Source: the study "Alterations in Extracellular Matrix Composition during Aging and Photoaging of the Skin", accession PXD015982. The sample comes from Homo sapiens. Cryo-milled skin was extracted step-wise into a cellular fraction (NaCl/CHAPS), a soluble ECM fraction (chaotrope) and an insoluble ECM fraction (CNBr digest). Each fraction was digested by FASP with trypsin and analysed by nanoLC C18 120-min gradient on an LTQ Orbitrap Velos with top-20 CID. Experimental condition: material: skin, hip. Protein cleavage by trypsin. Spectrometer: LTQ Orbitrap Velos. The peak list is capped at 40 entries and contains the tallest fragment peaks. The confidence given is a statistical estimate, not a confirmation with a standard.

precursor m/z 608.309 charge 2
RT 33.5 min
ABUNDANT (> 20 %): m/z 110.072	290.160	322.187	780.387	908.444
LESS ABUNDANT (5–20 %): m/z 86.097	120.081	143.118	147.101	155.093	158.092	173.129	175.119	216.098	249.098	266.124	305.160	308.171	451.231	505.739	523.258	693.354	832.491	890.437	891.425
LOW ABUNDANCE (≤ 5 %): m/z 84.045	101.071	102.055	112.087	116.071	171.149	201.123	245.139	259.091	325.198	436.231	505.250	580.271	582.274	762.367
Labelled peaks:
| m/z | ion |
|---|---|
| 84.045 | Imm-E-H2O |
| 86.097 | Imm-L/I |
| 101.071 | Imm-Q |
| 102.055 | Imm-E |
| 110.072 | Imm-H |
| 112.087 | Imm-R-NH3 |
| 120.081 | Imm-F |
| 143.118 | a2 |
| 158.092 | y1-NH3 |
| 173.129 | internal SI-CO |
| 175.119 | y1 |
| 201.123 | internal SI |
| 216.098 | internal QS |
| 259.091 | internal EE |
| 266.124 | internal HQ |
| 290.160 | b3-H2O |
| 305.160 | y2-NH3 |
| 308.171 | b3 |
| 322.187 | y2 |
| 436.231 | b4 |
| 451.231 | y3 |
| 505.250 | b5-H2O |
| 523.258 | b5 |
| 580.271 | y4 |
| 693.354 | y5 |
| 780.387 | y6 |
| 890.437 | y7-H2O |
| 891.425 | y7-NH3 |
| 908.444 | y7 |
Putative peptide: GLHQSIEEFR
ID confidence: 99%
PTMs: none | Theoretical neutral mass: 1214.6044 Da | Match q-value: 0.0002 | Measured neutral mass: 1214.603 Da